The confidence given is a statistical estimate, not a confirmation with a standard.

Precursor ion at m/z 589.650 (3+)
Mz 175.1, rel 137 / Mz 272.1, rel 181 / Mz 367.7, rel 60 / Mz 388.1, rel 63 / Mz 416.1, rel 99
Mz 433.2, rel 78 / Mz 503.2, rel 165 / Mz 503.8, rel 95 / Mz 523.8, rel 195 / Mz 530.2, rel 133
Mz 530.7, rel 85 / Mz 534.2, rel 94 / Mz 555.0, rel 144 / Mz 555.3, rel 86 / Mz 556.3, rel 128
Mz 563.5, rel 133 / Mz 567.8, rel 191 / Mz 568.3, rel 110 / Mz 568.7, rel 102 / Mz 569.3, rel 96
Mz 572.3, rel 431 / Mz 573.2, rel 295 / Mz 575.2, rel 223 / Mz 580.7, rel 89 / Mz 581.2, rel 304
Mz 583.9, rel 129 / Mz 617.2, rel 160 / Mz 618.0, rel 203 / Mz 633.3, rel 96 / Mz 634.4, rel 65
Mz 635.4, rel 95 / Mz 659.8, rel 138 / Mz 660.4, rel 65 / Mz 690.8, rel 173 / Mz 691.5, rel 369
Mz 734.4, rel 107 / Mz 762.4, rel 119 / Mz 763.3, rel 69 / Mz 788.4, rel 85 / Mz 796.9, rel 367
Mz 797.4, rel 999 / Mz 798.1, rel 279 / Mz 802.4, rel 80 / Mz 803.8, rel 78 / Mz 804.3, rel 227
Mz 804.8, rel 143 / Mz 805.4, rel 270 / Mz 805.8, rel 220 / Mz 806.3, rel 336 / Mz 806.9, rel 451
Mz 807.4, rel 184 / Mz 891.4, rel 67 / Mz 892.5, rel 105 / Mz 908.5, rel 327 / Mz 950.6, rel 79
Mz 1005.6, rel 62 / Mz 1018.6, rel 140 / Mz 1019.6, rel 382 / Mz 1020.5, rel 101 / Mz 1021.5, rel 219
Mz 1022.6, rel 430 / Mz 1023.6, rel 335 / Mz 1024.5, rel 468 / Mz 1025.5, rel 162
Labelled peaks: 175.1 (y1 +R), 534.2 (y4 +FPD), 633.3 (y5 +V), 762.4 (y6 +E), 891.4 (y7 +E), 1005.6 (b6), 503.2 (b6 2+), 567.8 (b7 2+ +E), 617.2 (b8 2+ +V), 690.8 (b9 2+ +F), 796.9 (b11 2+ +PD), 272.1 (y2-H2O), 433.2 (a1), 635.4 (a3), 583.9 (parent-H2O 3+), 763.3 (y6 iso1)
Proposed peptides: {"[TMTpro]-RTTNVEEVFPDR": "good"}
PTMs: a TMTpro tag on the N-terminus; Formula: C70[13C]7H124N20[15N]2O25; Calculated monoisotopic mass: 1765.9284 Da; Explained intensity: 18%; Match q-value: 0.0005; Protein match: Glycerophosphoryl diester phosphodiesterase (KY5_1899, A0A291Q610); Location: 95-106; Organism: Streptomyces formicae

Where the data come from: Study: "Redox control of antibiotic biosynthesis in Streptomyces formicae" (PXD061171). This sample is of Streptomyces formicae origin. Recorded for this sample: material: whole-cell biomass; medium: SFM agar; time: 5 days growth. For digestion, trypsin was used. Instrument and fragmentation method: Orbitrap Eclipse, CID. MS2 resolution: low (0.5 m/z tolerance).